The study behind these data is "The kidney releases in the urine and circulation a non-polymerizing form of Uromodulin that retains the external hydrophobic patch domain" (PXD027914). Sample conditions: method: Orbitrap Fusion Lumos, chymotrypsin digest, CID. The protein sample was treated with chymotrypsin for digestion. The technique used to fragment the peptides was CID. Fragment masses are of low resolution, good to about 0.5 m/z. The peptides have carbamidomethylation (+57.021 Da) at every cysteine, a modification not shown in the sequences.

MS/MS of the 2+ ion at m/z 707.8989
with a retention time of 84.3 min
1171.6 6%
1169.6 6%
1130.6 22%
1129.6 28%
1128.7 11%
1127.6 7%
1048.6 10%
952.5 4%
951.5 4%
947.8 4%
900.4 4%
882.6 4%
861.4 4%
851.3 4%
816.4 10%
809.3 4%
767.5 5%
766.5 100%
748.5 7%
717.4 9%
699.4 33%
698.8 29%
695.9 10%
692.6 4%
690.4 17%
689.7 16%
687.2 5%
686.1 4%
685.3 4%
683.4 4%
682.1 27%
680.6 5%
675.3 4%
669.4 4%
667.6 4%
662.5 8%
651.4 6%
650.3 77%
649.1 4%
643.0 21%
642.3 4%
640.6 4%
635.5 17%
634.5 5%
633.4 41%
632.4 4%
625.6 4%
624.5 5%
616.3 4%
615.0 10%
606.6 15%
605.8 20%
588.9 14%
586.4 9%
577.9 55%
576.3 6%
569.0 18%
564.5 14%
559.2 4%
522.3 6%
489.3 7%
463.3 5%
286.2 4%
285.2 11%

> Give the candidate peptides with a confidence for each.
VSTPTLVEVSRNL (confidence 0.99)

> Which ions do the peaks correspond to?
489.3 → y4
717.4 → y6 +EV
816.4 → y7 +V
1127.6 → y10 +PTL
564.5 → y10^2
615.0 → y11^2 +T
1169.6 → b11
605.8 → y11-18^2
809.3 → b8-18
633.4 → b12-18^2
698.8 → precursor-18^2

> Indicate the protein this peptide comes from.
Albumin (ALB, P02768), residues 442 to 454.